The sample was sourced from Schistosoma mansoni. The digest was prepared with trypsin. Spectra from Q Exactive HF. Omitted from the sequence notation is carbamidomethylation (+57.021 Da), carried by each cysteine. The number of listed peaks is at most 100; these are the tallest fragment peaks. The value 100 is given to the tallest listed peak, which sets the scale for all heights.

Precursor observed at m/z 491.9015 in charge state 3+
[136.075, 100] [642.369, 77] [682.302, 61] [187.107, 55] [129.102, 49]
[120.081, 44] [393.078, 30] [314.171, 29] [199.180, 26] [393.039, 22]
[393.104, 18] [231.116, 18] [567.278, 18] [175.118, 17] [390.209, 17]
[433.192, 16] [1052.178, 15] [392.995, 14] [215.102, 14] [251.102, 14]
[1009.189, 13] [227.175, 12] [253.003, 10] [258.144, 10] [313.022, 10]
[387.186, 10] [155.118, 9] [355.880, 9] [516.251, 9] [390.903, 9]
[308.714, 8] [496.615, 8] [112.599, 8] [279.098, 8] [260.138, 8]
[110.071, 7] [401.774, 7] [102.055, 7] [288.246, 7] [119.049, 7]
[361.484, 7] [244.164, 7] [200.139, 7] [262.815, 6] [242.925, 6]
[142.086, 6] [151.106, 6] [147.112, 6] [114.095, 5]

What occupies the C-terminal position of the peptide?
That is lysine (K).

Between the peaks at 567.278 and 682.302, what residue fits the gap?
Gap of 115.024 observed, consistent with residue mass 115.027 for aspartate (D).

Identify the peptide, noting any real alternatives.
DVVMALYDYQEK
Est. probability: 99%
Competing matches: nothing close

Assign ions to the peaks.
136.075 = imm. Y, 682.302 = y5, 187.107 = a2, 129.102 = y1-H2O, 314.171 = b3, 567.278 = y4, 215.102 = b2, 258.144 = y2-H2O, 387.186 = y3-NH3, 516.251 = b5, 102.055 = imm. E, 147.112 = y1

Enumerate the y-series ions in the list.
y1, y4 and y5.

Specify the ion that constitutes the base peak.
The ion imm. Y gives the peak at m/z 136.075; it corresponds to the immonium ion of tyrosine.

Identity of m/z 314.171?
The ion b3 gives the peak at m/z 314.171; it corresponds to the first 3 residues (DVV), charge 1+.

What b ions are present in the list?
b2, b3 and b5.